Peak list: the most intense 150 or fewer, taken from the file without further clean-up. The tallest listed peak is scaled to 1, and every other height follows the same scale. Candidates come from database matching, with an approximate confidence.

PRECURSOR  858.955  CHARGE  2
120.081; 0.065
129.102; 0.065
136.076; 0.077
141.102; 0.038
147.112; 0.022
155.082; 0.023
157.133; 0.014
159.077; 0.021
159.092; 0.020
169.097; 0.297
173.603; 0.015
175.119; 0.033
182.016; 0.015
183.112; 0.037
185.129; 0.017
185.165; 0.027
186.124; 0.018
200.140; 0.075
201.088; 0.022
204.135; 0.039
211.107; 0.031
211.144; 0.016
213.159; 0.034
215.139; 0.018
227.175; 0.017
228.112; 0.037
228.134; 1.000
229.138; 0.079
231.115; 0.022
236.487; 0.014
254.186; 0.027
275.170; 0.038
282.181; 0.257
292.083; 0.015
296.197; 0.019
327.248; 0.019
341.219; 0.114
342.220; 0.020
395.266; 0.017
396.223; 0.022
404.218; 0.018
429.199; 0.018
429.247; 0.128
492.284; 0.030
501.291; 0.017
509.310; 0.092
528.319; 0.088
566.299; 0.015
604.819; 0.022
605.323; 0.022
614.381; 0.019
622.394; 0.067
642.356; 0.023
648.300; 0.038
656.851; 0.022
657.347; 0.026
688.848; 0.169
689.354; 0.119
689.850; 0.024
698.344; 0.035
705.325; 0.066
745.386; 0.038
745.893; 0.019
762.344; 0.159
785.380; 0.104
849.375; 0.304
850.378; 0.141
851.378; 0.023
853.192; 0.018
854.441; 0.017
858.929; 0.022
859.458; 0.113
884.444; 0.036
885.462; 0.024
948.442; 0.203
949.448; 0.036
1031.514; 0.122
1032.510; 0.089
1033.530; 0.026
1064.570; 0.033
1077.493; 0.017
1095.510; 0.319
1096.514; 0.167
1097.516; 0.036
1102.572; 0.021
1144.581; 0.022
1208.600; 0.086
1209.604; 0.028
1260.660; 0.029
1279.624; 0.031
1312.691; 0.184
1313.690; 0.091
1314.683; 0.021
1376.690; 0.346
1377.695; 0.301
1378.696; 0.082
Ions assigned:
| m/z | ion |
|---|---|
| 147.112 | y1 +K |
| 204.135 | y2 +G |
| 275.170 | y3 +A |
| 404.218 | y4 +E |
| 648.300 | y6 +PM[Oxidation] |
| 705.325 | y7 +G |
| 762.344 | y8 +G |
| 849.375 | y9 +S |
| 948.442 | y10 +V |
| 1095.510 | y11 +F |
| 1208.600 | y12 +I |
| 1279.624 | y13 +A |
| 1376.690 | y14 +P |
| 688.848 | y14(2+) |
| 745.386 | y15(2+) +I |
| 228.134 | b2 +LN |
| 341.219 | b3 +I |
| 509.310 | b5 +PA |
| 622.394 | b6 +I |
| 129.102 | y1-18 |
| 186.124 | y2-18 |
| 698.344 | y8-64 |
| 785.380 | y9-64 |
| 884.444 | y10-64 |
| 1031.514 | y11-64 |
| 1077.493 | y11-18 |
| 1312.691 | y14-64 |
| 656.851 | y14-64(2+) |
| 211.107 | b2-17 |
| 492.284 | b5-17 |
| 200.140 | a2 |
| 141.102 | int(PA-28) |
| 155.082 | int(GP) |
| 157.133 | int(AI-28) |
| 169.097 | int(PA) |
| 185.129 | int(AI) |
| 201.088 | int(EA) |
| 211.144 | int(IP) |
| 282.181 | int(IPA) |
| 395.266 | int(IPAI) |
| 396.223 | int(NIPA) |
| 429.247 | int(PAIF) |
| 528.319 | int(PAIFV) |
| 120.081 | imm(F) |
| 229.138 | b2 M+1 |
| 342.220 | b3 M+1 |
| 657.347 | y14-64(2+) M+1 |
| 689.354 | y14(2+) M+1 |
| 689.850 | y14(2+) M+2 |
| 745.893 | y15(2+) M+1 |
| 850.378 | y9 M+1 |
| 851.378 | y9 M+2 |
| 949.448 | y10 M+1 |
| 1032.510 | y11-64 M+1 |
| 1096.514 | y11 M+1 |
| 1097.516 | y11 M+2 |
| 1209.604 | y12 M+1 |
| 1313.690 | y14-64 M+1 |
| 1314.683 | y14-64 M+2 |
| 1377.695 | y14 M+1 |
| 1378.696 | y14 M+2 |
Candidate peptides:
1. LNIPAIFVSGGPM[Oxidation]EAGK: 99%
PTMs: oxidation on M13
Formula: C77H125N19O23S
Bonds covered: 14 of 16
Source protein: Dihydroxy-acid dehydratase (ilvD, A1B673)
Position in protein: 136-152
Taxon: Paracoccus denitrificans
Precursor neutral mass: 1715.895 Da

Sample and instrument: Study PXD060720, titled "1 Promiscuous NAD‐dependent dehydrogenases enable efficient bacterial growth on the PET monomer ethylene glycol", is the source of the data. The sample material stems from Paracoccus denitrificans SD1. Proteolytic enzyme: trypsin. Instrument used: Orbitrap Exploris 480. Fragmentation used: HCD.